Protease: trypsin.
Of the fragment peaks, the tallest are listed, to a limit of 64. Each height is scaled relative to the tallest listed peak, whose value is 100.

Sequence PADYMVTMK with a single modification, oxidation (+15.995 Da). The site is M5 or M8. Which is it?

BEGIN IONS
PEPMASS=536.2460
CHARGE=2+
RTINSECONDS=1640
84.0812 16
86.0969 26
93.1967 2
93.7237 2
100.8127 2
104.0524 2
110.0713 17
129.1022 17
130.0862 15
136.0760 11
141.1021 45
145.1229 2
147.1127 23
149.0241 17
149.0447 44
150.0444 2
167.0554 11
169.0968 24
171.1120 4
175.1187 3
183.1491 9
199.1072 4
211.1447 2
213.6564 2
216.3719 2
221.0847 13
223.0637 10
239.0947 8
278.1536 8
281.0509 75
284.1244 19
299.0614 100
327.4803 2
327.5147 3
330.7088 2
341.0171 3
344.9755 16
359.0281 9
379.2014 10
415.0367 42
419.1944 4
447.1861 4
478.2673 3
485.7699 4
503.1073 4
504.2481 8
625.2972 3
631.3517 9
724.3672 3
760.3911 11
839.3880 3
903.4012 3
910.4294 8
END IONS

With the modification at M5, the peptide reads PADYM[Oxidation]VTMK. y2 at 278.1536, y3 at 379.2014 and y4 at 478.2673: consistent with M5, not with M8.

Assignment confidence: confident, 99%
Annotated peaks:
a2 141.1021
b2 169.0968
y1 147.1127
b3 284.1244
y1-H2O 129.1022
imm(K-NH3) 84.0812
y1-NH3 130.0862
imm(Y) 136.0760
y3 379.2014
prec-CH4SO++ 504.2481
y8-CH4SO 910.4294
y2 278.1536
a4 419.1944
b4 447.1861
y6-CH4SO 724.3672
y4 478.2673
y7 903.4012
imm(M) 104.0524